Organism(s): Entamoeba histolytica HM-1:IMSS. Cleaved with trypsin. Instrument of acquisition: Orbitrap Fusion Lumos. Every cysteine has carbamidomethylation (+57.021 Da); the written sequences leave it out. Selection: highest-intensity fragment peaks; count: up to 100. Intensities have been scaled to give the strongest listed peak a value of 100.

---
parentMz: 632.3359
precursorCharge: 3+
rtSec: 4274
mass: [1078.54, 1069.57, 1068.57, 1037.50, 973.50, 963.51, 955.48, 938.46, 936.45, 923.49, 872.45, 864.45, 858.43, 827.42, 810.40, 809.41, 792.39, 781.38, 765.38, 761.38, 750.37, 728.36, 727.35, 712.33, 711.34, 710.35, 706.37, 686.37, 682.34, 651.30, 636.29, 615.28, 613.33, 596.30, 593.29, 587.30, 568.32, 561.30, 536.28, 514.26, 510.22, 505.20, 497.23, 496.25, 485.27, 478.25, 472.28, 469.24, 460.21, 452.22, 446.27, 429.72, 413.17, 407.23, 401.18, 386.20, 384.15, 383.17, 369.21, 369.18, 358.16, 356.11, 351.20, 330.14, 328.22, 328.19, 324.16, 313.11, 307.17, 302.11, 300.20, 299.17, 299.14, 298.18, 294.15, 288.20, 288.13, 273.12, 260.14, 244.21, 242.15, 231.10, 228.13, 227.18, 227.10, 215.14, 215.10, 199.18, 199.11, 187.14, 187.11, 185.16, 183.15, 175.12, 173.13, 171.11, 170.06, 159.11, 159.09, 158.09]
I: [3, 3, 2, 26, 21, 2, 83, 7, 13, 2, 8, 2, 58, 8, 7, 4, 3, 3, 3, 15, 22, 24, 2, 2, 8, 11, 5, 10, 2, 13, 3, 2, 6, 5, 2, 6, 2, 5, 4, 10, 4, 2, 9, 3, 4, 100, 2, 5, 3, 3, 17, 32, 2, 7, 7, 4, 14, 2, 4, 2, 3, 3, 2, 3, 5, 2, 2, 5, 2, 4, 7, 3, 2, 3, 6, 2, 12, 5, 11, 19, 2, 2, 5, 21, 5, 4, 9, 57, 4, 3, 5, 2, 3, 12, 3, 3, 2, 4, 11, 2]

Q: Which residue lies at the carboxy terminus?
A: R = arginine.

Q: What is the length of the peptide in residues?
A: Peptide length = 18 residues.

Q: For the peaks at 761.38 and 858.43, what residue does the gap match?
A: Subtraction gives 97.05, which matches the residue mass of proline (P) (97.05).

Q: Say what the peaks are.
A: y1 (175.12), y2 (288.20), y4 (446.27), y5 (561.30), y7 (761.38), y8 (858.43), y8 2+ (429.72), y9 (955.48), y9 2+ (478.25), y10 (1068.57), b3 (330.14), b4 (401.18), b5 (514.26), b6 (613.33), b7 (728.36), b8 (827.42), y1-NH3 (158.09), y9-NH3 (938.46), y9-H2O 2+ (469.24), b3-NH3 (313.11), b4-H2O (383.17), b4-NH3 (384.15), b5-H2O (496.25), b5-NH3 (497.23), b6-NH3 (596.30), b7-H2O (710.35), b8-H2O (809.41), b8-NH3 (810.40), VD-CO internal (187.11), PE-CO internal (199.11), VD internal (215.10), PE internal (227.10), SNA internal (273.12), NAL internal (299.17), PPE internal (324.16), LVD internal (328.19), SNAL internal (386.20), PEAD internal (413.17), PPEAD internal (510.22), y10 isotope (1069.57)

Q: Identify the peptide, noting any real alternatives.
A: QSNALVDVLPPEADSAIR, probability 0.99
Likely also present: LITWVDELM[Oxidation]K, charge 2, m/z 632.34; its peaks: b2 (227.18), y2 (294.15), b3 (328.22), y3 (407.23), y4 (536.28), y5 (651.30), y6 (750.37), y7 (936.45), y8 (1037.50)